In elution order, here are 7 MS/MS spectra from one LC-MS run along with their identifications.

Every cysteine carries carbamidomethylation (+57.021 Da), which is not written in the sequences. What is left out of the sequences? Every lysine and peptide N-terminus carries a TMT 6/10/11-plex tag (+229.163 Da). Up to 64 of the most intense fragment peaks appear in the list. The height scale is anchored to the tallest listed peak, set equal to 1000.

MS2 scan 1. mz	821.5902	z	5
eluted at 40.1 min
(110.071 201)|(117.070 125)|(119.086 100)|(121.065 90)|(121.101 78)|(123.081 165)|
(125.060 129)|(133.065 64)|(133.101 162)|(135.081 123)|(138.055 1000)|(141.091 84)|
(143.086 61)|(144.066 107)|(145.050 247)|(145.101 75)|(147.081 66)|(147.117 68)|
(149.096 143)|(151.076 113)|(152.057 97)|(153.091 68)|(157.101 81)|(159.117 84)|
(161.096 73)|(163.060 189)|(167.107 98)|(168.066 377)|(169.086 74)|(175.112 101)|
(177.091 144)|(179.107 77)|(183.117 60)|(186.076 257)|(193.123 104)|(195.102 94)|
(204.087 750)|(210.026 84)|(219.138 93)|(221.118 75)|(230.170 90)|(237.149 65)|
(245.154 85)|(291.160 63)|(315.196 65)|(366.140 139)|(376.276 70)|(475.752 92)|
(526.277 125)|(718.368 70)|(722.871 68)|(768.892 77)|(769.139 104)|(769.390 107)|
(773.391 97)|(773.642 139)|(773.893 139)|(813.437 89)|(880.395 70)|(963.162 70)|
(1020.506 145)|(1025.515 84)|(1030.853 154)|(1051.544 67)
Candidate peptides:
- FTFTSHTPGEHQICLHSNSTK, glycosylated (about 1216 Da of glycan, composition uncertain), 0.90
Marked peaks: imm(H) 110.071, HexNAc fragment 138.055, HexNAc fragment 144.066, HexNAc-2H2O 168.066, HexNAc-H2O 186.076, HexNAc 204.087, whole tag 230.170, HexHexNAc 366.140, y1 376.276, b6 2+ 475.752, b7 2+ 526.277, y11-NH3 2+ 768.892, y11-NH3 2+ iso1 769.390, Y1 4+ 773.391, Y1 4+ iso1 773.642, Y1 4+ iso2 773.893, b5 813.437, Y0 3+ 963.162, Y1 3+ 1030.853, b7 1051.544

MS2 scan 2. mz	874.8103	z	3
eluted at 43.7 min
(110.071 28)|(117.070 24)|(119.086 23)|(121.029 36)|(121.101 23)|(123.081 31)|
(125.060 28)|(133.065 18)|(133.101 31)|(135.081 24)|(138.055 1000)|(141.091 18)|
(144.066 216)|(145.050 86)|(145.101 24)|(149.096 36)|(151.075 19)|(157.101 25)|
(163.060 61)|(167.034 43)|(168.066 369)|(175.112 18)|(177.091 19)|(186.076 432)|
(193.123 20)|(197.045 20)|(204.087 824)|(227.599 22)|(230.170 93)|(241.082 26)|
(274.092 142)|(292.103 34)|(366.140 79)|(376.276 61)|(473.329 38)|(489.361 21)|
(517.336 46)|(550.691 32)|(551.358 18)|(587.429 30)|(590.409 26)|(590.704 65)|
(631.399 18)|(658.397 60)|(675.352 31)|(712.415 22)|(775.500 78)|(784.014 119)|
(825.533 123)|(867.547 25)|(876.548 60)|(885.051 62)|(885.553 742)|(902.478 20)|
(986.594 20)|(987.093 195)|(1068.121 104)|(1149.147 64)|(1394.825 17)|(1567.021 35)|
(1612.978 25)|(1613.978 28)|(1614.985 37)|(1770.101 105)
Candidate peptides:
- KLNYTLK carrying about 1054 Da of N-glycan of unsettled composition, taking the precursor as the M+1 isotope peak, 0.90
Marked peaks: HexNAc fragment 138.055, HexNAc fragment 144.066, HexNAc-2H2O 168.066, HexNAc-H2O 186.076, HexNAc 204.087, whole tag 230.170, HexHexNAc 366.140, y1 376.276, y2 489.361, b1 587.429, y3 590.409, Y1 3+ 590.704, Y2 3+ 658.397, Y3 3+ 712.415, Y0 2+ 784.014, Y1 2+ 885.553, Y2 2+ 987.093, Y3 2+ 1068.121, Y4 2+ 1149.147, Y0 1567.021, Y1 1770.101

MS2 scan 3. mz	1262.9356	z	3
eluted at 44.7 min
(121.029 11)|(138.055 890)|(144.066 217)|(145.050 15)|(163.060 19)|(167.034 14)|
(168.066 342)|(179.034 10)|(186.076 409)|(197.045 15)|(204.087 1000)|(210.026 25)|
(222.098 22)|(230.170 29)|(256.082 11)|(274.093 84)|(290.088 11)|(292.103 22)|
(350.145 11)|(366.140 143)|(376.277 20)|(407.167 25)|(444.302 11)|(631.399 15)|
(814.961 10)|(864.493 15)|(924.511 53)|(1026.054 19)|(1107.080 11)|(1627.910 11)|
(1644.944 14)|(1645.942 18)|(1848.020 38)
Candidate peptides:
- TLLGYYNQSK plus an N-glycan near 2142 Da; its composition is open, 0.90
Marked peaks: HexNAc fragment 138.055, HexNAc fragment 144.066, HexNAc-2H2O 168.066, HexNAc-H2O 186.076, HexNAc 204.087, whole tag 230.170, NeuAc-H2O 274.093, NeuAc 292.103, HexHexNAc 366.140, y1 376.277, b2 444.302, Y1 2+ 924.511, Y2 2+ 1026.054, Y3 2+ 1107.080, Y0 1644.944, Y0 iso1 1645.942, Y1 1848.020

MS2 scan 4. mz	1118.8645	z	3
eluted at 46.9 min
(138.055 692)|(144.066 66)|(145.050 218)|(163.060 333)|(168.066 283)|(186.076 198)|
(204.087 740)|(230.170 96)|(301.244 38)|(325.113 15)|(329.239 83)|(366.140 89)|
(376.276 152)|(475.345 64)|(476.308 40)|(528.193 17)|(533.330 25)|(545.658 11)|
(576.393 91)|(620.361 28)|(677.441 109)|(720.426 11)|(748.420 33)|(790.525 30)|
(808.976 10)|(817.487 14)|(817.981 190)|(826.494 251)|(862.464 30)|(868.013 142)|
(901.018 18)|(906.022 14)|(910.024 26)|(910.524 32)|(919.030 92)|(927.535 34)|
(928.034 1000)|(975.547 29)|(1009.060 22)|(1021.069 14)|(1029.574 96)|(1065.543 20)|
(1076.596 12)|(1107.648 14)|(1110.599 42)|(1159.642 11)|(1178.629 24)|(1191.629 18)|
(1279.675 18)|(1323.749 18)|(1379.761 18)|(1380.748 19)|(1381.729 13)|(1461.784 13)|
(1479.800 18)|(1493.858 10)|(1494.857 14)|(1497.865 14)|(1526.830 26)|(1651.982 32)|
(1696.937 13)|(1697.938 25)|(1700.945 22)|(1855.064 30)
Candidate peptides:
- VFGSQN[Glycan:HexNAc2Hex8]LTTVK, 0.90
Calculated monoisotopic mass: 3353.5524 Da
Precursor mass error: +5.7 ppm
Marked peaks: HexNAc fragment 138.055, HexNAc fragment 144.066, HexNAc-2H2O 168.066, HexNAc-H2O 186.076, HexNAc 204.087, whole tag 230.170, a1 301.244, b1 329.239, HexHexNAc 366.140, y1 376.276, y2 475.345, b2 476.308, Hex2HexNAc 528.193, b3 533.330, y3 576.393, b4 620.361, y4 677.441, a5 720.426, b5 748.420, y5 790.525, Y0 2+ 826.494, b6 862.464, Y1 2+ 928.034, b7 975.547, Y2 2+ 1029.574, b8 1076.596, Y3 2+ 1110.599, b9-H2O 1159.642, Y4 2+ 1191.629, y10 1323.749, Y0 1651.982, Y1 1855.064

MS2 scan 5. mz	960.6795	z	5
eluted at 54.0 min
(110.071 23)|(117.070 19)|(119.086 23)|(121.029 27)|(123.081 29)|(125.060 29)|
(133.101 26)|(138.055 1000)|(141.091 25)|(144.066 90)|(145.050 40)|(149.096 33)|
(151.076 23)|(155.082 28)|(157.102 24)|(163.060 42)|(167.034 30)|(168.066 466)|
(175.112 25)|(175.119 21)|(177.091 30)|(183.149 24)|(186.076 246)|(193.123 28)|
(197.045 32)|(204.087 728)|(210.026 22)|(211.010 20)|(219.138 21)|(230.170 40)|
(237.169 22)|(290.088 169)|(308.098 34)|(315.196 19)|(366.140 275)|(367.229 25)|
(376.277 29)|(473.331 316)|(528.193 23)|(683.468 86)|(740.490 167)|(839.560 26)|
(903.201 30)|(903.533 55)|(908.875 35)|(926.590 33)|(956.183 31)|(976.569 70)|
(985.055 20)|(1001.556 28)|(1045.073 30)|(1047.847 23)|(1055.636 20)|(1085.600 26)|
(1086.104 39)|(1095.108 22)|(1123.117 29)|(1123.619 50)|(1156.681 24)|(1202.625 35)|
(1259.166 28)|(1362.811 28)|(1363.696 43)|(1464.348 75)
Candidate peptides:
- KLHINYNNLTESVGPLPK with an N-glycan of about 2075 Da, composition not settled, 0.90
Marked peaks: imm(H) 110.071, HexNAc fragment 138.055, HexNAc fragment 144.066, int. GP 155.082, HexNAc-2H2O 168.066, HexNAc-H2O 186.076, HexNAc 204.087, whole tag 230.170, y2 2+ 237.169, NeuGc-H2O 290.088, NeuGc 308.098, HexHexNAc 366.140, y1 376.277, y2 473.331, Hex2HexNAc 528.193, y4 683.468, y5 740.490, y6 839.560, Y0 3+ 908.875, y7 926.590, Y1 3+ 976.569, y8 1055.636, y9 1156.681, Y0 2+ 1362.811, Y1 2+ 1464.348

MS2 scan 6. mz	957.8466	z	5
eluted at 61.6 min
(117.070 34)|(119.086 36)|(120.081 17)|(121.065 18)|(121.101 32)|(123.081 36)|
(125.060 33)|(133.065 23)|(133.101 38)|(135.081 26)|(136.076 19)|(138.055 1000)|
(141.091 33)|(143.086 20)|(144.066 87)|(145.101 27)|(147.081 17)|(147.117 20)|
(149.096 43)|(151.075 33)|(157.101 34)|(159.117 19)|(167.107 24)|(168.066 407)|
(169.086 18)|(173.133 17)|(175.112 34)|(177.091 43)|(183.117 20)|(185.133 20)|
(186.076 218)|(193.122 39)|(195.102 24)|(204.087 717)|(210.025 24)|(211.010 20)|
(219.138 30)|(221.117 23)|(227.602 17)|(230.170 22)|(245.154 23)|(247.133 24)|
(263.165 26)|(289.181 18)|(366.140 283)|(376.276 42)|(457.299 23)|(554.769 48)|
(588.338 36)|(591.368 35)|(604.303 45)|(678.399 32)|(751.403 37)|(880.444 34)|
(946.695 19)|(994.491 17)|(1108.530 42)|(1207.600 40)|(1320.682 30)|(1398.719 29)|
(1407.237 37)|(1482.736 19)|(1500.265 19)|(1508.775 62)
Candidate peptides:
- NIMYENNVITIDLMQNSSQK, glycosylated (about 1972 Da of glycan, composition uncertain), 0.90
Marked peaks: imm(Y) 136.076, HexNAc fragment 138.055, HexNAc fragment 144.066, HexNAc-2H2O 168.066, HexNAc-H2O 186.076, HexNAc 204.087, whole tag 230.170, HexHexNAc 366.140, y1 376.276, b2 457.299, b3 588.338, y3 591.368, y4 678.399, b4 751.403, b5 880.444, b6 994.491, b7 1108.530, b8 1207.600, b9 1320.682, Y0 2+ 1407.237, Y1 2+ 1508.775

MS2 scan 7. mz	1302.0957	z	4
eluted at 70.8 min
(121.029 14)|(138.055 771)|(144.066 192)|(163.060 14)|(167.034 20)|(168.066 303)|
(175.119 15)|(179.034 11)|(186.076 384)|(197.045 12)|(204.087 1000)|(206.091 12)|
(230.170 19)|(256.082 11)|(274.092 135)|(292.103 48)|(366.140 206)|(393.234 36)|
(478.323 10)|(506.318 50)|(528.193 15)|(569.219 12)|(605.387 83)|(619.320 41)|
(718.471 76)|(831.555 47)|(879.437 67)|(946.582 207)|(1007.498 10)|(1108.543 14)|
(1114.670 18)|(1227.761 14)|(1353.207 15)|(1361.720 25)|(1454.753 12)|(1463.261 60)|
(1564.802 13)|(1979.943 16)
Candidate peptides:
- YIVILDPAISGNETQPYPAFER plus an N-glycan near 2483 Da; its composition is open, 0.90
Marked peaks: HexNAc fragment 138.055, HexNAc fragment 144.066, HexNAc-2H2O 168.066, y1 175.119, HexNAc-H2O 186.076, HexNAc 204.087, whole tag 230.170, HexHexNAc 366.140, b1 393.234, a2 478.323, b2 506.318, Hex2HexNAc 528.193, b3 605.387, y5 619.320, b4 718.471, b5 831.555, y7 879.437, b6 946.582, y8 1007.498, y9 1108.543, b8 1114.670, b9 1227.761, Y0 2+ 1361.720, Y1 2+ 1463.261, Y2 2+ 1564.802

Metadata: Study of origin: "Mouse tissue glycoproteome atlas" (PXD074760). The biological material was derived from Mus musculus. This study builds a tissue-resolved N-glycoproteome and proteome atlas of adult male and female C57BL/6N mice across 19 tissues to find sex-linked glycosylation differences. For each tissue, digests from five male and five female mice plus a pooled reference were TMT11plex-labelled, then analysed as HILIC-enriched glycopeptide and unenriched peptide fractions. Sample conditions: strain: C57BL/6N; material: small intestine; extract: glycopeptide enriched (ZIC-HILIC); sex: 5 male and 5 female mice plus pooled reference in one TMT set. Enzyme: trypsin. Fragmentation: HCD; instrument: Orbitrap Exploris 240.